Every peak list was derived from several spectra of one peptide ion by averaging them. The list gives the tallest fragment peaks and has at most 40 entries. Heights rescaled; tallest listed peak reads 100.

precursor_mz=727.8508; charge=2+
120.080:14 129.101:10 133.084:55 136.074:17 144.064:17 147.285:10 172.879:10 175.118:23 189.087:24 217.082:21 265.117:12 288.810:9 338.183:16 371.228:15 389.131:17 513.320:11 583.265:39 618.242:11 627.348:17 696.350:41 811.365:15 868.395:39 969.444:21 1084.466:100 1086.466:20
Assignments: 175.118: y1; 583.265: y4; 696.350: y5; 811.365: y6; 868.395: y7; 969.444: y8; 1084.466: y9; 371.228: b3; 189.087: int DT-28; 217.082: int DT; 389.131: int DTGD; 120.080: immonium F
Peptide call: IEKDTGDIFC[+57.0215]TR
Estimated confidence: very strong
Modifications: carbamidomethylation on C10 | Share of listed intensity explained: 63% | Protein match: Desmocollin-1 (DSC1, Q08554) | Stretches of unproven order: I1-K3, F9-T11

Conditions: Sampled organism(s): Homo sapiens. Peptide fragmentation: HCD.